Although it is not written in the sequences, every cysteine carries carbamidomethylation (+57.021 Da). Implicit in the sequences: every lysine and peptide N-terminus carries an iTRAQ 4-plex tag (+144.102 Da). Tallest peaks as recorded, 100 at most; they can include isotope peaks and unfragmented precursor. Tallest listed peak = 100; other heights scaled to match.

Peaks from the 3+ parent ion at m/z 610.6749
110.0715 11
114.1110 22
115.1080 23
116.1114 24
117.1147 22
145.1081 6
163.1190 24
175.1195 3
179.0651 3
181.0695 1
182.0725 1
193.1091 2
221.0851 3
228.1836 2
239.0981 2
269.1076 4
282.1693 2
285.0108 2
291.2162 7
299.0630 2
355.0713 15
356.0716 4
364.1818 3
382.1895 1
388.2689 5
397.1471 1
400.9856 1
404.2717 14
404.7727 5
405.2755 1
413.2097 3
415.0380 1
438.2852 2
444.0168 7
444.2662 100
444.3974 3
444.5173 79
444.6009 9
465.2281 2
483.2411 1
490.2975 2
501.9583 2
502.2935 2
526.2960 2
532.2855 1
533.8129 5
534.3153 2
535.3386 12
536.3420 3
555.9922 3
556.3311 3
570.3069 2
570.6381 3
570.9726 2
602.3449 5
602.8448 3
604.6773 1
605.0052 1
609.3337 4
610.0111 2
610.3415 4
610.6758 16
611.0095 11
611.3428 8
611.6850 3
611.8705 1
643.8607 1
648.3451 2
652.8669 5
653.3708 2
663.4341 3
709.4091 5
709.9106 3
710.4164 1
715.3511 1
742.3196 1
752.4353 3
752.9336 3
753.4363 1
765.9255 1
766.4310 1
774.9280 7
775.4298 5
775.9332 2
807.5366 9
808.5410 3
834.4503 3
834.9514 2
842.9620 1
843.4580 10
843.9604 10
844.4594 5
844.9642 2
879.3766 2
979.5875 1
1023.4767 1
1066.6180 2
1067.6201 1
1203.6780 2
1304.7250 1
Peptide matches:
* HMLTHSGDKPFK - firm, 99%
PTMs: only the fixed ones
Monoisotopic mass: 1828.9983 Da
Precursor error: +2.5 ppm
Intensity explained: 43%
Species: Homo sapiens
Measured neutral mass: 1829.003 Da
Residues the ladder does not order: G7-D8
Ion assignments:
116.1114,tag reporter
115.1080,tag reporter
114.1110,tag reporter
117.1147,tag reporter
610.6758,prec³⁺
404.2717,y4²⁺
535.3386,y3
611.0095,prec³⁺ iso1
110.0715,immonium H
807.5366,y4
611.3428,prec³⁺ iso2
291.2162,y1
774.9280,y11²⁺
775.4298,y11²⁺ iso1
602.3449,y8²⁺
652.8669,y9²⁺
404.7727,y4²⁺ iso1
709.4091,y10²⁺
533.8129,y7²⁺
709.9106,y10²⁺ iso1
808.5410,y4 iso1
536.3420,y3 iso1
413.2097,b2
602.8448,y8²⁺ iso1
653.3708,y9²⁺ iso1
526.2960,b3
282.1693,b1
1066.6180,y7
438.2852,y2
775.9332,y11²⁺ iso2
534.3153,y7²⁺ iso1
648.3451,b9²⁺
490.2975,y6²⁺
1203.6780,y8
483.2411,internal MLTH
1304.7250,y9
604.6773,prec-H2O³⁺
397.1471,internal HSGD
766.4310,y11-H2O²⁺ iso1
710.4164,y10²⁺ iso2
1067.6201,y7 iso1
643.8607,y9-H2O²⁺
1023.4767,b8
979.5875,y6
765.9255,y11-H2O²⁺
405.2755,y4²⁺ iso2
532.2855,internal SGDK

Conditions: Sample species: Homo sapiens. The sample: strain: HCT116; material: cells; health: colorectal cancer; itraq mix: metastatic clone (116, 117) vs non-metastatic parent clone (114, 115). Proteolysis: trypsin. The instrument in this experiment was LTQ Orbitrap Velos.